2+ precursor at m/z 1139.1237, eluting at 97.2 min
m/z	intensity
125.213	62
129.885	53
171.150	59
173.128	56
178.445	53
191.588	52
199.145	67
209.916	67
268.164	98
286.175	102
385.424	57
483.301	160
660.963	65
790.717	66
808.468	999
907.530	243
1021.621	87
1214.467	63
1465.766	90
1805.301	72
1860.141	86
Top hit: VVSLNGELGDSWIVPLDNLTK[Label:13C(6)15N(2)]
Posterior probability: 90%
Modifications: a heavy SILAC label on K21; Elemental formula: C96[13C]6H165N23[15N]2O33; Monoisotopic mass: 2276.2144 Da; Error: +8.1 ppm; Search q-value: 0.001; Precursor neutral mass: 2276.233 Da; Stretches of unproven order: L4-L8, G9-I13, P15-D17, N18-K21
Peak identities: 171.150 a2, 199.145 b2, 268.164 b3-H2O, 286.175 b3, 483.301 y4, 808.468 y7, 907.530 y8, 1465.766 y13

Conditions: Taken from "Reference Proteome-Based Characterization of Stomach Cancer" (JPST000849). Taxonomy: Homo sapiens. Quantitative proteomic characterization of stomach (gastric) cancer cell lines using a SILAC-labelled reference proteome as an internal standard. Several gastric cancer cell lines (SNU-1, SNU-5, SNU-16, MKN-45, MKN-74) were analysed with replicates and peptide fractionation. Sample details: strain: SNU-16; material: cells; health: stomach cancer; fraction: fraction 6. The proteins had been digested by trypsin. Mass spectrometer: Q Exactive. Fragmentation method: HCD.